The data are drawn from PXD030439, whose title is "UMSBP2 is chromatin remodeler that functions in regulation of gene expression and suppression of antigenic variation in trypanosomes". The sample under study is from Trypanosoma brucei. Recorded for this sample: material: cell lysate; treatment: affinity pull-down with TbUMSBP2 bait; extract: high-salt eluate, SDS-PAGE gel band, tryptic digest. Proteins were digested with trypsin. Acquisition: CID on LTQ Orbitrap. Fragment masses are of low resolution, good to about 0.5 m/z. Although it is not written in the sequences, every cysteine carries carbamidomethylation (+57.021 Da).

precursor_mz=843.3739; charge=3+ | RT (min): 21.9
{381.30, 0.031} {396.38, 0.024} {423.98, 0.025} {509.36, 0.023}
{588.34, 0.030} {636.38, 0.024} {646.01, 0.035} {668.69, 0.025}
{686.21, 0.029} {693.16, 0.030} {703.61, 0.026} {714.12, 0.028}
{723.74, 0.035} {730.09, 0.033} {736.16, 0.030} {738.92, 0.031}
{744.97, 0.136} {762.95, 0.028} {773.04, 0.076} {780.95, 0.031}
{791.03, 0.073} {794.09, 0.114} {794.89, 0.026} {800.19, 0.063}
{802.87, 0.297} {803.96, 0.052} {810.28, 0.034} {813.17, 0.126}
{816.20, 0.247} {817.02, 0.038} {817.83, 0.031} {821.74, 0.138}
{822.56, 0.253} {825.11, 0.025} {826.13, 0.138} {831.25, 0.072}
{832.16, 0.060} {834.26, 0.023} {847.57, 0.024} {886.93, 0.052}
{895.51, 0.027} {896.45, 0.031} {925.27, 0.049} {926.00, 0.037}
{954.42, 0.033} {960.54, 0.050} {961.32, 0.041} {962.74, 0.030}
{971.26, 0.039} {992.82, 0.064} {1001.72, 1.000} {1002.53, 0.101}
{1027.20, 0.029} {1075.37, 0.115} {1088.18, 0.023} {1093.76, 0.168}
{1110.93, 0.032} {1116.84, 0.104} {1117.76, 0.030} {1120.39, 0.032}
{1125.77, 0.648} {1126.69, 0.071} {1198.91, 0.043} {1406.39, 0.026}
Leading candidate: MM[Oxidation]TM[Oxidation]PDADGAADSNKGSLDTGSVPK
Reliability: low, 60%
Could also be: M[Oxidation]MTM[Oxidation]PDADGAADSNKGSLDTGSVPK [very low, 30%]; M[Oxidation]M[Oxidation]TMPDADGAADSNKGSLDTGSVPK [very low, 10%]
Positional isomers that this scan does not fully resolve.
Protein match: Paraflagellar rod component (Tb08.30K1.530, Q57TU7) | Protein positions: 563-587
Assignments under the best match: y(6) 588.34, y(8) 816.20, y(10) 960.54, y(17)^2 802.87, y(19)^2 895.51, y(21)^2 1001.72, y(22)^2 1075.37, y(23)^2 1125.77, b(7) 810.28, b(8) 925.27, b(16)^2 813.17, b(22)^2 1093.76, y(23)-18^3 or y(23)-17^3 744.97, y(23)-18^2 or y(23)-17^2 1116.84, y(8) iso1 817.02